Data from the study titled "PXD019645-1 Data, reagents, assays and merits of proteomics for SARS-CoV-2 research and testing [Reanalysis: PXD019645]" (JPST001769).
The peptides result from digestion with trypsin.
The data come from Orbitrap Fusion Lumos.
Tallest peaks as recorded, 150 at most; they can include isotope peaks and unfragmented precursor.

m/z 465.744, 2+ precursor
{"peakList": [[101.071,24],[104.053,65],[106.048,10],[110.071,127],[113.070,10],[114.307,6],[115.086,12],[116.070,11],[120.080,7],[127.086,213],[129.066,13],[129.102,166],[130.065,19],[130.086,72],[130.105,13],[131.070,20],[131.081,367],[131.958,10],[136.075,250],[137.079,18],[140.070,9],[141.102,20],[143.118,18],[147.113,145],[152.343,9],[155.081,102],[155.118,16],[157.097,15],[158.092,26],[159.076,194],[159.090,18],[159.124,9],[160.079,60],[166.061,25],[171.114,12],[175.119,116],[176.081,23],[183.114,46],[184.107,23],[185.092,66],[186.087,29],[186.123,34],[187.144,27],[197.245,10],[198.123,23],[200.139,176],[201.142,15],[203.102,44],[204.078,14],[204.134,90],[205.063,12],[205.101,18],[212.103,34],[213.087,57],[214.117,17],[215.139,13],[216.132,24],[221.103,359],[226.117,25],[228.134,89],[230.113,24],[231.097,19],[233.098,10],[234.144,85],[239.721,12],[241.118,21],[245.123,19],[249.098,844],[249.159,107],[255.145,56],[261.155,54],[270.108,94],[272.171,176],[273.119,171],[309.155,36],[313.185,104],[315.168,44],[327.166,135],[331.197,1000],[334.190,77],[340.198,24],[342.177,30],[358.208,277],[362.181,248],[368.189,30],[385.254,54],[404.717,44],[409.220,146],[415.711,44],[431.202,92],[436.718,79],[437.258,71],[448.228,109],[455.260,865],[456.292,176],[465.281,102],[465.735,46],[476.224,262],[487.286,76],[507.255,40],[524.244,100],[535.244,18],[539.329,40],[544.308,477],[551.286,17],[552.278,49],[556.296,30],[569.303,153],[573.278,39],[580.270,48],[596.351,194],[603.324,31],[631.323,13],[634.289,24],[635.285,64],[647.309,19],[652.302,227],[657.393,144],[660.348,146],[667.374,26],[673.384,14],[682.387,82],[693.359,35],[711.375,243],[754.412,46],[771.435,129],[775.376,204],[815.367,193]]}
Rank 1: (pyro)-QHLNPPGGK - very high
Intensity explained: 35%
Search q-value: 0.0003
Residues the ladder does not order: Q1-H2
Ions assigned:
101.07 immonium Q
110.07 immonium H
129.10 y1-H2O
130.09 y1-NH3
130.11 y1-H2O M+1
147.11 y1
186.12 y2-H2O
204.13 y2
212.10 internal PGG
221.10 a2
228.13 y5²⁺
249.10 b2
261.16 y3
309.16 internal NPP
334.19 a3
340.20 y4-H2O
358.21 y4
362.18 b3
448.23 a4
455.26 y5
476.22 b4
552.28 y6-NH3
569.30 y6
573.28 b5
682.39 y7